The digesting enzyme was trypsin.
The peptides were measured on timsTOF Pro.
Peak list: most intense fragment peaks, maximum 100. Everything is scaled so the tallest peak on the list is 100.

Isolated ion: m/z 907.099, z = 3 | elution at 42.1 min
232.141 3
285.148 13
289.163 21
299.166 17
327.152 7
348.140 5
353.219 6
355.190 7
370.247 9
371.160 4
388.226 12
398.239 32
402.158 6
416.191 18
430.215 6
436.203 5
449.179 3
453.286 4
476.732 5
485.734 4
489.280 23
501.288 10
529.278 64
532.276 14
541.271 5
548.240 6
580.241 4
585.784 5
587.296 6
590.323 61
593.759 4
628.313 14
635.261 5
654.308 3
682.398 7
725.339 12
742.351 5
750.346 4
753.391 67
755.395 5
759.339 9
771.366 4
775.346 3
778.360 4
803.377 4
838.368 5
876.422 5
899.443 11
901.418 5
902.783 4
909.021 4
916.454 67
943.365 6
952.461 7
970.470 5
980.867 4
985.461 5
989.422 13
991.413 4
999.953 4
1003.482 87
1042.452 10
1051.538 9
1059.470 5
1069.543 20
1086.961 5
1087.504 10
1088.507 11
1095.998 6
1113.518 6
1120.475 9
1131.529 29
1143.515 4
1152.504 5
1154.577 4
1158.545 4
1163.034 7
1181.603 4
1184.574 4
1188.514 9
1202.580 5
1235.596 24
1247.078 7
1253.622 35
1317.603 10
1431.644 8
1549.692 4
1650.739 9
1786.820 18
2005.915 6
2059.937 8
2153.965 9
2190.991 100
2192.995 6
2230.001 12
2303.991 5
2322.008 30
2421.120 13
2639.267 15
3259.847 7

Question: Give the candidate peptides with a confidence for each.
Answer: INAVMPDGTAVTTMDAQSYYTTVGGR
ID confidence: 0.99

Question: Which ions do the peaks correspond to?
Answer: 232.141 is y2 | 289.163 is y3 | 299.166 is b3 | 370.247 is a4 | 388.226 is y4 | 398.239 is b4 | 402.158 is DAQS internal | 489.280 is y5 | 501.288 is a5 | 529.278 is b5 | 590.323 is y6 | 753.391 is y7 | 775.346 is y14++ | 899.443 is b9 | 901.418 is prec-NH3+++ | 916.454 is y8 | 952.461 is b10-H2O | 970.470 is b10 | 985.461 is y9-H2O | 1003.482 is y9 | 1051.538 is b11-H2O | 1069.543 is b11 | 1087.504 is y21-NH3++ | 1095.998 is y21++ | 1113.518 is y10-H2O | 1131.529 is y10 | 1152.504 is y22-H2O++ | 1184.574 is y11-H2O | 1202.580 is y11 | 1253.622 is b13-H2O | 1317.603 is y12 | 1431.644 is y13-NH3 | 1549.692 is y14 | 1650.739 is y15 | 1786.820 is b18-NH3 | 2190.991 is y21 | 2303.991 is y22-H2O | 2322.008 is y22 | 2421.120 is y23

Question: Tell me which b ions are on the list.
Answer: b3, b4, b5, b9, b10 and b11.

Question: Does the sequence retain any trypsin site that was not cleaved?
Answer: None were missed.